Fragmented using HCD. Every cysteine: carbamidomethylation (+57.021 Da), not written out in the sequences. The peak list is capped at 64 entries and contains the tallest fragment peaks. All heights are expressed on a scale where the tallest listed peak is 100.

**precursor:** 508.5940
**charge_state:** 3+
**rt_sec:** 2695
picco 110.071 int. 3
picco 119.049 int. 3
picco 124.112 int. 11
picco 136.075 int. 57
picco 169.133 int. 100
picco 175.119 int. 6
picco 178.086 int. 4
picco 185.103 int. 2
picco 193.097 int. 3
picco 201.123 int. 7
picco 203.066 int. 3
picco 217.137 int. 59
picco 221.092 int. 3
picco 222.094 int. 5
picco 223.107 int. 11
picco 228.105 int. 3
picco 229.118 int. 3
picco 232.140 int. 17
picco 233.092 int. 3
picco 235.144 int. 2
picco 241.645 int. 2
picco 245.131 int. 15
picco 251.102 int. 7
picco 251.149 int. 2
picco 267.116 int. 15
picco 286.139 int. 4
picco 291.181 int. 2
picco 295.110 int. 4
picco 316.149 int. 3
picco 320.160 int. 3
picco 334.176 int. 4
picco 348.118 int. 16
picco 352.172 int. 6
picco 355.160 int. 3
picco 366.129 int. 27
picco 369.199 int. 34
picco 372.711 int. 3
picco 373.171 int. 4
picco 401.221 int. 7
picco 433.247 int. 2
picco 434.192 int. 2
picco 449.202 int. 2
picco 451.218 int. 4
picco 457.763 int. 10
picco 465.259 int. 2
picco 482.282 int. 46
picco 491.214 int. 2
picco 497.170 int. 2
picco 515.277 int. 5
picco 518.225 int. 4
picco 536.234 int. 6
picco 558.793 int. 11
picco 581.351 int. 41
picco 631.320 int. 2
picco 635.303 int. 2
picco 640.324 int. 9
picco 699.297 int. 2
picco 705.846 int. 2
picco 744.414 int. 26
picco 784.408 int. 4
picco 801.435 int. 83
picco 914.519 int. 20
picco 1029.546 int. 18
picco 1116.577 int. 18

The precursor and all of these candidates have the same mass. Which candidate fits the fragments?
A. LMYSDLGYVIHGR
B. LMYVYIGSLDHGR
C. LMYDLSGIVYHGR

Option: A; peptide: LMYSDLGYVIHGR.

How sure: 99%
Peaks accounted for: 801.435 y7, 217.137 a2, 136.075 imm. Y, 482.282 y4, 581.351 y5, 369.199 y3, 366.129 internal YSD, 744.414 y6, 914.519 y8, 1116.577 y10, 1029.546 y9, 232.140 y2, 348.118 internal YSD-H2O, 245.131 b2, 267.116 internal MY-CO, 223.107 internal YS-CO, 558.793 y10(2+), 457.763 y8(2+), 640.324 y11(2+), 401.221 y7(2+), 251.102 internal YS, 201.123 internal DL-CO, 352.172 y3-NH3, 175.119 y1, 515.277 y9(2+), 373.171 internal SDLG, 286.139 internal DLG, 334.176 internal LGY, 784.408 y7-NH3, 295.110 internal MY, 233.092 internal YS-H2O, 372.711 y6(2+), 193.097 internal GY-CO, 320.160 internal GYV, 221.092 internal GY, 110.071 imm. H, 316.149 internal SDL, 203.066 internal SD, 229.118 internal DL, 251.149 internal IH, 291.181 y5(2+), 449.202 internal DLGY, 465.259 y4-NH3, 185.103 y3(2+), 497.170 internal MYSD, 241.645 y4(2+), 631.320 y11-H2O(2+), 705.846 y12(2+)